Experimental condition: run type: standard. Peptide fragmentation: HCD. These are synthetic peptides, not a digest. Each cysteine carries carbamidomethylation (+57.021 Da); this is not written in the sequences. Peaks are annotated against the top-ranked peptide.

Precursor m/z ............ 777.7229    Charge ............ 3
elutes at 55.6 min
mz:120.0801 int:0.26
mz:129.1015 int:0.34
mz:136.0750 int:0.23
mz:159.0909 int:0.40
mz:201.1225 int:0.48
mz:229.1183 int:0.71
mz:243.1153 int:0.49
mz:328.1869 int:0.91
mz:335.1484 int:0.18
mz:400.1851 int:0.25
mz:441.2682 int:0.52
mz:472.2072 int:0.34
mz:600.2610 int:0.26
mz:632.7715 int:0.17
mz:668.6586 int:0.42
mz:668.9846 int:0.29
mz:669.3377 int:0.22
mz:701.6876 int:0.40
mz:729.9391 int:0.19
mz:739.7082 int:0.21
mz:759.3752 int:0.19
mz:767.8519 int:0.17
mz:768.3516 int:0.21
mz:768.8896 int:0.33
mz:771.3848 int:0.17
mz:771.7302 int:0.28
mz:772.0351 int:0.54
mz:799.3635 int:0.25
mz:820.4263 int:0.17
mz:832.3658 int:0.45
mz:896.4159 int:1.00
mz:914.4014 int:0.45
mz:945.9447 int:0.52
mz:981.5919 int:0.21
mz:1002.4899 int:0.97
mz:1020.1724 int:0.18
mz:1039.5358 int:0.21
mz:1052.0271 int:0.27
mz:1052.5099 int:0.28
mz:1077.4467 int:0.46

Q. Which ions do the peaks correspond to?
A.
- 335.15: y2
- 472.21: y3
- 600.26: y4
- 799.36: y6
- 400.19: y6++
- 914.40: y7
- 1077.45: y8
- 767.85: y12++
- 832.37: y13++
- 896.42: y14++
- 945.94: y15++
- 1002.49: y16++
- 668.66: y16+++
- 1052.03: y17++
- 701.69: y17+++
- 229.12: b2
- 328.19: b3
- 441.27: b4
- 981.59: b9
- 201.12: a2
- 771.73: precursor-H2O+++
- 772.04: precursor-NH3+++
- 136.08: immonium Y
- 159.09: immonium W
- 768.35: y12++ M+1

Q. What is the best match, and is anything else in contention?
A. DLVLVKEALSWYDAQQHCR, probability 99%